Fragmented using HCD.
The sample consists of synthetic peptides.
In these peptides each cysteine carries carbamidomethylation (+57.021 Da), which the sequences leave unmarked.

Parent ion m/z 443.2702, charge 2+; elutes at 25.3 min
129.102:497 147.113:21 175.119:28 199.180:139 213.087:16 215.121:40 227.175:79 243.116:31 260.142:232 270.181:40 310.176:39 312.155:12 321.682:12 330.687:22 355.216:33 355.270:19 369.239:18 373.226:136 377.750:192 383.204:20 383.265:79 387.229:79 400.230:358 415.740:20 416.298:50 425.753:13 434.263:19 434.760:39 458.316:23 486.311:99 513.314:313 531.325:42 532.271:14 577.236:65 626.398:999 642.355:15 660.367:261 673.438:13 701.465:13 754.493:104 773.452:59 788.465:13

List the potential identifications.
{"MKLLPQR": "99%"}

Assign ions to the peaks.
| m/z | ion |
|---|---|
| 175.119 | y1 |
| 243.116 | b2-NH3 |
| 260.142 | b2 |
| 355.216 | b3-H2O |
| 355.270 | int(KLL) |
| 369.239 | y6-NH3++ |
| 373.226 | b3 |
| 377.750 | y6++ |
| 383.204 | y3-NH3 |
| 400.230 | y3 |
| 434.263 | precursor-H2O++ |
| 434.760 | precursor-NH3++ |
| 458.316 | a4 |
| 486.311 | b4 |
| 513.314 | y4 |
| 626.398 | y5 |
| 754.493 | y6 |
Apparently also in the isolation window: LLEDLRK, charge 2, m/z 443.77; its peaks: y1 147.113, b2 227.175, y3 416.298, y4 531.325, y5 660.367, y6 773.452